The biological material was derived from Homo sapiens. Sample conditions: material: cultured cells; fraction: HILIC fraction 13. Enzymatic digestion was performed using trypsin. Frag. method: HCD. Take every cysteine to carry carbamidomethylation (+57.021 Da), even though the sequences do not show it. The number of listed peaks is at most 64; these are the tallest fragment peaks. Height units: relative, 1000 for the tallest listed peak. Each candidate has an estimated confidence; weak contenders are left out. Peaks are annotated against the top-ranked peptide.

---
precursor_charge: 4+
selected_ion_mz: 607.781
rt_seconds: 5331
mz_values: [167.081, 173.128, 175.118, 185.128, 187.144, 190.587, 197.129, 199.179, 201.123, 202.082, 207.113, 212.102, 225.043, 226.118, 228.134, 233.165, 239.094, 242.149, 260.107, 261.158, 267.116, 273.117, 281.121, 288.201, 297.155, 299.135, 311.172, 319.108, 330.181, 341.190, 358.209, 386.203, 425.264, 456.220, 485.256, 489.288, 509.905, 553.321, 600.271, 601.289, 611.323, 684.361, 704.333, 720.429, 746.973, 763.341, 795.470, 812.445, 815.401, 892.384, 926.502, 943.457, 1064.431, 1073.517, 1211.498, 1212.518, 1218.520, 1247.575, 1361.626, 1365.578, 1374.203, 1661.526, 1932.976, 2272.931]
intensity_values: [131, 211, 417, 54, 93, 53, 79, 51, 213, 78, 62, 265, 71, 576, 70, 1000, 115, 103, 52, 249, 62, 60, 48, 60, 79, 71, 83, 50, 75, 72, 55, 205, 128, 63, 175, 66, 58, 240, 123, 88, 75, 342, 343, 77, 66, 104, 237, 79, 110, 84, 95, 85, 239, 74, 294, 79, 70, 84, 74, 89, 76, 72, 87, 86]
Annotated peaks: 175.118 = y1; 288.201 = y2; 425.264 = y3; 553.321 = y4; 684.361 = y5; 815.401 = y6; 943.457 = y7; 1218.520 = y9; 1365.578 = y10; 261.158 = b2; 358.209 = b3; 233.165 = a2; 281.121 = int PNS-H2O; 299.135 = int PNS
Proposed peptide: LFPNSFNDKFCDQMMQHLR
Chance of being right: 0.99
Modified residues: only the fixed ones
Formula: C106H158N30O30S3
Calculated mass: 2427.0922 Da
Explained intensity: 34%
Bond coverage: 11 of 18
Protein: Transformation/transcription domain-associated protein (TRRAP, Q9Y4A5)
Position in protein: 1454-1472
Protein's organism: Homo sapiens
Order taken from the database: L1-F2, N4-K9, C11-D12